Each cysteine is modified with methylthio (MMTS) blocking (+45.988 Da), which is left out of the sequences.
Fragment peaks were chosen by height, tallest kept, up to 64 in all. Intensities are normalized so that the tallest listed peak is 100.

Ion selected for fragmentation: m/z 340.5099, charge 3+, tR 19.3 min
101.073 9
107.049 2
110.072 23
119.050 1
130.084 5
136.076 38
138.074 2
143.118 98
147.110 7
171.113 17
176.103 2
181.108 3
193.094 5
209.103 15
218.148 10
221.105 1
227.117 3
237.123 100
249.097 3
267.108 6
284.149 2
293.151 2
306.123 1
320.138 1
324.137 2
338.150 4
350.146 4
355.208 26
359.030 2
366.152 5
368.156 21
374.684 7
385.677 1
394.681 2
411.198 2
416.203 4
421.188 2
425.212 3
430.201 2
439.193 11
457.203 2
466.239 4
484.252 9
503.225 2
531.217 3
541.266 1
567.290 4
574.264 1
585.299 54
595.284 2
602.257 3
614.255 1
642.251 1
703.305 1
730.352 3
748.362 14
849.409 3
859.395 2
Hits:
- AVTYTEHAK, 0.99
Calculated mass: 1018.5084 Da
Error: -0.5 ppm
Observed mass: 1018.508 Da
Peptide ends: one end was not made by the enzyme
Residues whose order the peaks leave open: A1-V2, A8-K9
Peak identities:
a2+	143.118
y5+	585.299
imm(Y)	136.076
y3+	355.208
imm(H)	110.072
int. TEH	368.156
b2+	171.113
int. HA	209.103
y6+	748.362
int. TEHA	439.193
y2+	218.148
y4+	484.252
y6++	374.684
int. EH	267.108
y1-NH3+	130.084
y7-H2O++	416.203
y4-H2O+	466.239
y5-H2O+	567.290
int. TEH-H2O	350.146
y7+	849.409
y6-H2O+	730.352
int. EH-H2O	249.097
y7++	425.212
int. HA-CO	181.108
int. YTEH	531.217
y5++	293.151
y5-H2O++	284.149

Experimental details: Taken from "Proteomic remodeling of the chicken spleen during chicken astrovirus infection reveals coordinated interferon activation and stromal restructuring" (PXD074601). organism=Gallus gallus. The sample: strain: specific-pathogen-free White Leghorn; material: spleen; time: 4 days post-infection. The digesting enzyme was trypsin. Which instrument? Q Exactive.